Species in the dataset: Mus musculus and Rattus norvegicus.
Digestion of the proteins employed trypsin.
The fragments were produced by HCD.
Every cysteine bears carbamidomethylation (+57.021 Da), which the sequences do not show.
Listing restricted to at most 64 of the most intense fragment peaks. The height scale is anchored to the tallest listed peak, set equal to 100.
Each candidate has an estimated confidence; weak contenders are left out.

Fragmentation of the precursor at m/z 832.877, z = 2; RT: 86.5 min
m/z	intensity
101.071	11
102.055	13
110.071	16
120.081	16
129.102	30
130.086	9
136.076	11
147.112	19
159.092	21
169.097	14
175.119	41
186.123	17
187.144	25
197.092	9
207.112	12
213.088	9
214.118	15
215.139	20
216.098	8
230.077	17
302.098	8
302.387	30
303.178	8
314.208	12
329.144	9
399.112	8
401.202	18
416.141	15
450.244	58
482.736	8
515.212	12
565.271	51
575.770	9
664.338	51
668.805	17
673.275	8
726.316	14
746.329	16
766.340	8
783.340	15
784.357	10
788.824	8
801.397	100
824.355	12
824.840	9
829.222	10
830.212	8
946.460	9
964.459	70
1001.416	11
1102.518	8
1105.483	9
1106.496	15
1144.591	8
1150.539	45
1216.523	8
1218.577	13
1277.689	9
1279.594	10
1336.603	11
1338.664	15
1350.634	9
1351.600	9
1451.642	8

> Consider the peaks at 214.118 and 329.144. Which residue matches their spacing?
With a residue mass of 115.027, aspartate (D) matches the gap of 115.026.

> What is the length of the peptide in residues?
Its length is 13 residues.

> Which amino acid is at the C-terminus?
Residue: arginine (R).

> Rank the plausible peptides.
VNDGEWYHVDFQR
ID confidence: firm, 99%

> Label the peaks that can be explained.
101.071 -> immonium Q; 102.055 -> immonium E; 110.071 -> immonium H; 120.081 -> immonium F; 136.076 -> immonium Y; 159.092 -> immonium W; 175.119 -> y1; 186.123 -> a2; 197.092 -> b2-NH3; 214.118 -> b2; 230.077 -> internal-ND; 302.098 -> internal-DGE; 303.178 -> y2; 329.144 -> b3; 401.202 -> y6^2; 416.141 -> internal-NDGE; 450.244 -> y3; 482.736 -> y7^2; 515.212 -> b5; 565.271 -> y4; 575.770 -> y8^2; 664.338 -> y5; 668.805 -> y10^2; 673.275 -> b11-NH3^2; 726.316 -> y11^2; 783.340 -> y12^2; 801.397 -> y6; 824.355 -> prec-NH3^2; 946.460 -> y7-H2O; 964.459 -> y7; 1001.416 -> b8; 1150.539 -> y8; 1279.594 -> y9; 1336.603 -> y10; 1451.642 -> y11

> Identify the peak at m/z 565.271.
At m/z 565.271 the ion is y4, which denotes the last 4 residues (DFQR), charge 1+.

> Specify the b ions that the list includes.
b2, b3, b5 and b8.